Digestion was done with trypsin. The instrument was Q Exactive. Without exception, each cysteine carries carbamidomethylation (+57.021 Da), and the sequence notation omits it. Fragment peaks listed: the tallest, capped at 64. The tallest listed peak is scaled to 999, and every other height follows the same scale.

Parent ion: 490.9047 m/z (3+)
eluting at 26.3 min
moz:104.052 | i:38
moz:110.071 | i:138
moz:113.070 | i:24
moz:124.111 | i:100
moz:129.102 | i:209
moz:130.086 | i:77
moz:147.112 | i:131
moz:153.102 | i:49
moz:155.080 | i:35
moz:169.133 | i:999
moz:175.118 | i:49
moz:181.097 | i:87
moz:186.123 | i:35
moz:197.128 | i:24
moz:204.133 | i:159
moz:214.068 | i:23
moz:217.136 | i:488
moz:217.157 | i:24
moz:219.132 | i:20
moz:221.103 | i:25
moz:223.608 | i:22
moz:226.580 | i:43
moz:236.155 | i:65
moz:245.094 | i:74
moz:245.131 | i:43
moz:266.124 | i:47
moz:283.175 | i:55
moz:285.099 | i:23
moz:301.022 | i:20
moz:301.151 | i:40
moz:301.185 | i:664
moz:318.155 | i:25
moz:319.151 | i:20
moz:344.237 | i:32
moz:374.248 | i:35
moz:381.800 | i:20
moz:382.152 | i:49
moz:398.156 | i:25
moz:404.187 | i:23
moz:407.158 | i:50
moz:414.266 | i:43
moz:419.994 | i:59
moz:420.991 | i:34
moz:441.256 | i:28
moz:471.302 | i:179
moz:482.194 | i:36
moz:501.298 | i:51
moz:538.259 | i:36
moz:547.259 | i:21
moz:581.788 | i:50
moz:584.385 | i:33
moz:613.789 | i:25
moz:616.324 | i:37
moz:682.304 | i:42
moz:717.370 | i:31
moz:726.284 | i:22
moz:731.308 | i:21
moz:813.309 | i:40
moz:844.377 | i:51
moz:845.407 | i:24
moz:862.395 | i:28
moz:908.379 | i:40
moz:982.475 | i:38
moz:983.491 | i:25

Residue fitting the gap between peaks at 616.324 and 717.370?
Here the gap is 101.046, a match for threonine (T) with its residue mass of 101.048.

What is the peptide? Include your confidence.
LMPM(ox)HQTDSLPGK (confidence 98%)

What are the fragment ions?
147.112 → y1
204.133 → y2
301.185 → y3
414.266 → y4
501.298 → y5
616.324 → y6
717.370 → y7
982.475 → y9
613.789 → y11^2+
245.131 → b2
129.102 → y1-H2O
130.086 → y1-NH3
186.123 → y2-H2O
283.175 → y3-H2O
581.788 → y11-CH4SO^2+
217.136 → a2
382.152 → PM(ox)H internal
482.194 → HQTD internal
726.284 → PM(ox)HQTD internal
104.052 → Imm-M
110.071 → Imm-H

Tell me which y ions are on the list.
y1, y2, y3, y4, y5, y6, y7, y9 and y11.

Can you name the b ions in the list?
b2.

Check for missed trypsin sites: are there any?
None.

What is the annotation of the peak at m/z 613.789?
The peak at m/z 613.789 is y11^2+: the last 11 residues (PMHQTDSLPGK), charge 2+.